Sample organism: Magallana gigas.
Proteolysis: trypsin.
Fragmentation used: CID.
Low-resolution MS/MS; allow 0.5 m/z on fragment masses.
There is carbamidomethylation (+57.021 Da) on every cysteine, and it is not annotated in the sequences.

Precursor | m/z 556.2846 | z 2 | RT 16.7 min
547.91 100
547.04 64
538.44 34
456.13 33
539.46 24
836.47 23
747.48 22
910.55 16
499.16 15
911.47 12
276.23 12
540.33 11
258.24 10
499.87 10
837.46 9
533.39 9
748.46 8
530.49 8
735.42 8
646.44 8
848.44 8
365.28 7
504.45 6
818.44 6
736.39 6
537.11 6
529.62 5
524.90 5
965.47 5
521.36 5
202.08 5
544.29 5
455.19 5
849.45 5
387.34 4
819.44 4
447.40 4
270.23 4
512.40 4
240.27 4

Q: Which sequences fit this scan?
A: NSYTLKEEK
Match confidence: 0.99
Runners-up: n/a

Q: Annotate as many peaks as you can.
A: 202.08 [b2] | 258.24 [y2-18 or y4-18(2+)] | 276.23 [y2] | 365.28 [b3] | 387.34 [y3-18] | 456.13 [y7(2+)] | 533.39 [y4] | 547.04 [precursor-18(2+)] | 646.44 [y5] | 747.48 [y6] | 748.46 [y6 13C] | 818.44 [b7-18] | 836.47 [b7] | 837.46 [b7 13C] | 910.55 [y7] | 911.47 [y7 13C] | 965.47 [b8]